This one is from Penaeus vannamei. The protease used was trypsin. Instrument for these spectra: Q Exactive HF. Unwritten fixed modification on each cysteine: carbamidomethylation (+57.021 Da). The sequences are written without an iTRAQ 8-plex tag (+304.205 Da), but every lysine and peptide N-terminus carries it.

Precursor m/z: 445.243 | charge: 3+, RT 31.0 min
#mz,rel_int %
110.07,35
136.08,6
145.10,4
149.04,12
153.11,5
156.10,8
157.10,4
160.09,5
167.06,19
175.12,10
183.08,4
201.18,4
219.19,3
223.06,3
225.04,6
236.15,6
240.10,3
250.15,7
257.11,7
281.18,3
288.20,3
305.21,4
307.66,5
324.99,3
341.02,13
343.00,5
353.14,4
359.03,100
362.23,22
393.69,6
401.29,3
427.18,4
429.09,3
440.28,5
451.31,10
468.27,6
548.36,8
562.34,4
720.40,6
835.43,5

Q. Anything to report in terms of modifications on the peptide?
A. None.

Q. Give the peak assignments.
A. 175.12 [y1], 288.20 [y2], 401.29 [y3], 548.36 [y4], 720.40 [y6], 835.43 [y7], 362.23 [b1], 250.15 [b2++], 307.66 [b3++], 393.69 [b5++], 110.07 [immonium H]

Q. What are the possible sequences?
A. GHDGDFLIR, almost certain

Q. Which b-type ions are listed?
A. b1, b2, b3 and b5.

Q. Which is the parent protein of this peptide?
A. Putative cytoplasmic protein NCK1 isoform X2 (C7M84_003218, A0A3R7QTR5), residues 286 to 294.